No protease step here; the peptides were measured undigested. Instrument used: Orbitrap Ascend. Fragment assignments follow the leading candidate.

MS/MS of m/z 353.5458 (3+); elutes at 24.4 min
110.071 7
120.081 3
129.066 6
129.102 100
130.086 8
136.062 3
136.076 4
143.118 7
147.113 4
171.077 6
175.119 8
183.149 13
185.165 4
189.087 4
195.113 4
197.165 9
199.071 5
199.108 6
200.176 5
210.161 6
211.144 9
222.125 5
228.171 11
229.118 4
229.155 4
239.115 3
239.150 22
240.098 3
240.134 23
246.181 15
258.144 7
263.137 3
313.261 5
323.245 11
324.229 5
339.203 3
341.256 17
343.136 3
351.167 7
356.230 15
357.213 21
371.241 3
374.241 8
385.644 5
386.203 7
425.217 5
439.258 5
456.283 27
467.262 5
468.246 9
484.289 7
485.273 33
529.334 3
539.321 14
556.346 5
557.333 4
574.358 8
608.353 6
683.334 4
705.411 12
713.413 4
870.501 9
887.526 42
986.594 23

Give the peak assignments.
246.181 y2; 374.241 y3; 228.171 b2; 341.256 b3; 456.283 b4; 557.333 b5; 229.155 y2-NH3; 356.230 y3-H2O; 357.213 y3-NH3; 484.289 y4-H2O; 485.273 y4-NH3; 210.161 b2-H2O; 211.144 b2-NH3; 323.245 b3-H2O; 324.229 b3-NH3; 439.258 b4-NH3; 539.321 b5-H2O; 200.176 a2; 313.261 a3; 529.334 a5

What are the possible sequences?
KVIDTQQKV
P(correct): 99%
Competing matches: -

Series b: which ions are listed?
b2, b3, b4 and b5.